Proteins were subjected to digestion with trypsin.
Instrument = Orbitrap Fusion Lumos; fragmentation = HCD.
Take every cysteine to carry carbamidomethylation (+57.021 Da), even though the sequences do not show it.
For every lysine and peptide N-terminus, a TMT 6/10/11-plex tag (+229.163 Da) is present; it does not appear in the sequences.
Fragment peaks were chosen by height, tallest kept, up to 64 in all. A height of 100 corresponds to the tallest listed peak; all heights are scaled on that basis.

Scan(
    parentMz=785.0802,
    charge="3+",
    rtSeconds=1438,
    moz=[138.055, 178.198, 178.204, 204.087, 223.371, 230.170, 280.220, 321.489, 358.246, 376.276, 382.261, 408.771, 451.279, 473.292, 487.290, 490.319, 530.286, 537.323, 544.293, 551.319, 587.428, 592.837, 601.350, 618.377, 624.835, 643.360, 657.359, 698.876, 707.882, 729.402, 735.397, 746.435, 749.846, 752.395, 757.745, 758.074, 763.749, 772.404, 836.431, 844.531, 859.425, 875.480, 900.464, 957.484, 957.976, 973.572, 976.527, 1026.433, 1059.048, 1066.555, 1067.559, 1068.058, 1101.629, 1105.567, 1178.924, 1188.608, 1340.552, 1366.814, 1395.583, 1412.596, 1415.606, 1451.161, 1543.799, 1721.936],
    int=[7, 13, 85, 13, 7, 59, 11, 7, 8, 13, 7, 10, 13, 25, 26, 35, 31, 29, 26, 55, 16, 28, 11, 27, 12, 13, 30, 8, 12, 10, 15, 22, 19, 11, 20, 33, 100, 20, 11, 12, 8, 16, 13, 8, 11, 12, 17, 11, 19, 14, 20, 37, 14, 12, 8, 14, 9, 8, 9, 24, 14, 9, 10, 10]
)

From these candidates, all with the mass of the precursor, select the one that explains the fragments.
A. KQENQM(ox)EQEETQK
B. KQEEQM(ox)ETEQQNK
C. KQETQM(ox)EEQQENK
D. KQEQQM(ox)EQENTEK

The answer is B, KQEEQM(ox)ETEQQNK. b and y ions with a match: 4 for A, 15 for B, 8 for C and 4 for D.

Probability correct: 0.99
Labelled peaks: precursor-CH4SO^3+ 763.749; tag ion 230.170; b5^2+ 551.319; y2 490.319; y3 618.377; b4^2+ 487.290; y2-NH3 473.292; y4 746.435; y6 976.527; b1 587.428; y5 875.480; b5 1101.629; y8-CH4SO 1188.608; y1 376.276; y7 1105.567; b4 973.572; b3 844.531; b6^2+ 624.835; y3-NH3 601.350; b9-CH4SO 1543.799; b2^2+ 358.246; b10-H2O^2+ 859.425